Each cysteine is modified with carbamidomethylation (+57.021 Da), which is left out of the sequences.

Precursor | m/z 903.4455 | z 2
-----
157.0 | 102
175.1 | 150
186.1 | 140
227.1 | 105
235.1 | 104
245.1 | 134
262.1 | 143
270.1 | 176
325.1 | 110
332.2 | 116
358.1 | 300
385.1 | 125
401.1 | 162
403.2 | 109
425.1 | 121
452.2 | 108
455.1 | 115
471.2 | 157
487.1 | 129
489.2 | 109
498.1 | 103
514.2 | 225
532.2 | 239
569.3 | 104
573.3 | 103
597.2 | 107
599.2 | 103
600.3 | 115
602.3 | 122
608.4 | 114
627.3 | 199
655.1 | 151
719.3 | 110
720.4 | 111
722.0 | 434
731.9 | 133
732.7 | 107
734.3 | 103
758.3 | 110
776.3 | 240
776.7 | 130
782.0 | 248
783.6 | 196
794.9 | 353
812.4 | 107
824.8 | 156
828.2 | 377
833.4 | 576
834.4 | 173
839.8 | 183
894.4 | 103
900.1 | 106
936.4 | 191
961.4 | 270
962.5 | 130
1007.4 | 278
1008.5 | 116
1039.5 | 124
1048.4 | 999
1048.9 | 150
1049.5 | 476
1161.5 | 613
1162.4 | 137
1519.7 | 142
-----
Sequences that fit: {"SSLDELLSQGSSLNEAR": "99%"}
Modified residues: none
Formula: C73H124N22O31
Calculated mass: 1804.8803 Da
Precursor error: -2.1 ppm
Cleavages seen: 9 of 16
From protein: Transcriptional regulator, GntR family (Tery_2504, Q111W3)
Taxon: Trichodesmium erythraeum
Order not fixed by the main ion series: S1-D4, N14-R17
Peaks accounted for: b2-H2O or y1-H2O (157.0); y1 or b2 (175.1); b3-H2O (270.1); y3-NH3 (358.1); b4-H2O (385.1); b4 (403.2); y4-H2O (471.2); y4 (489.2); b5-H2O (514.2); b5 (532.2); y5 (602.3); b6-H2O (627.3); b7 (758.3); y7 (776.3); y8 (833.4); y8 13C (834.4); parent-H2O++ (894.4); y9 (961.4); y9 13C (962.5); y10 (1048.4); y11 (1161.5); y11 13C (1162.4)

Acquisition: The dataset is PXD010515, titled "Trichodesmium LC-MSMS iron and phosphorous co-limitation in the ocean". Sample origin: Trichodesmium erythraeum IMS101. The proteins underwent trypsin digestion. Analysis was carried out on Orbitrap Fusion. Fragment masses are of low resolution, good to about 0.5 m/z.